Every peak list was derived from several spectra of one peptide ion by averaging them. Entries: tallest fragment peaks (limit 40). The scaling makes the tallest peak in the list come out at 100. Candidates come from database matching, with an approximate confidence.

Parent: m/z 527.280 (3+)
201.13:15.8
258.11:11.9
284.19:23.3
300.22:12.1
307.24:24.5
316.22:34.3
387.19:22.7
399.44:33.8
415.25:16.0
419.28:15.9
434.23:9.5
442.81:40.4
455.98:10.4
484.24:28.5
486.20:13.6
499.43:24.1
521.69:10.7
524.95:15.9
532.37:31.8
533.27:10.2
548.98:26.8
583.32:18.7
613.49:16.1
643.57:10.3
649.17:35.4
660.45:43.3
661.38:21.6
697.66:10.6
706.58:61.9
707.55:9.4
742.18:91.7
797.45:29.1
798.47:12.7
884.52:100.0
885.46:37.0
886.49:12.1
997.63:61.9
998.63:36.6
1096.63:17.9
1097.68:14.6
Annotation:
- y3, 419.28
- y4, 532.37
- y5, 660.45
- y6, 797.45
- y6++, 399.44
- y7, 884.52
- y7++, 442.81
- y8, 997.63
- y8++, 499.43
- y9, 1096.63
- y9++, 548.98
- y10++, 613.49
- y11++, 649.17
- y12++, 706.58
- y13++, 742.18
- b3, 284.19
- b5, 484.24
- b6, 583.32
- b10++, 524.95
- y12-H2O++, 697.66
- p-H2O+++, 521.69
- y4 isotope, 533.27
- y5 isotope, 661.38
- y6 isotope, 798.47
- y7 isotope, 885.46
- y8 isotope, 998.63
- y9 isotope, 1097.68
Interpretation: PADAEVISHQLMLR
Estimated probability: 99%
Calculated monoisotopic mass: 1578.8188 Da; Explained intensity: 81%; Bonds covered: 11 of 13; Order taken from the database: M12-R14

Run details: This sample is of Escherichia coli origin. Acquired with HCD fragmentation. Fragment m/z values are accurate only to about 0.5.